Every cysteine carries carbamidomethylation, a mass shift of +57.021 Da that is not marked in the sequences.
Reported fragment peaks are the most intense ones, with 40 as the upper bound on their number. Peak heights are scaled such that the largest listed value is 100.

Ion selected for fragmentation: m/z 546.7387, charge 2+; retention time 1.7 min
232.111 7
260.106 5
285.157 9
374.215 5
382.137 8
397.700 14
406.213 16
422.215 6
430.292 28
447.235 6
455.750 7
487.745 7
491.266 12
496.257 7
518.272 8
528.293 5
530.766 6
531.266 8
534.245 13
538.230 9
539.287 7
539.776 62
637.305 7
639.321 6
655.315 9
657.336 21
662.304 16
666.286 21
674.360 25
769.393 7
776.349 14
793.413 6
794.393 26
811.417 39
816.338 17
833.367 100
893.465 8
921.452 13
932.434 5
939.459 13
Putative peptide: CVGNQCAQR
Confidence: 99%
Mass error: +2.6 ppm
Share of listed intensity explained: 30%
Bonds covered: 6 of 8
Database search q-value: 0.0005
Observed mass: 1091.463 Da
Order not shown by the fragments: A7-R9
Interpreted peaks: {"y3": 374.22, "y4": 534.25, "y5": 662.30, "y6": 776.35, "y7": 833.37, "y8": 932.43, "b2": 260.11, "y7-NH3": 816.34, "a2": 232.11}

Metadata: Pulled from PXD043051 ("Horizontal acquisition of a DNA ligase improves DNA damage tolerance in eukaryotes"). Organism: Adineta vaga. The sample: material: whole animal soluble protein extract. The proteins were cleaved with trypsin. The peptides were measured on timsTOF Pro.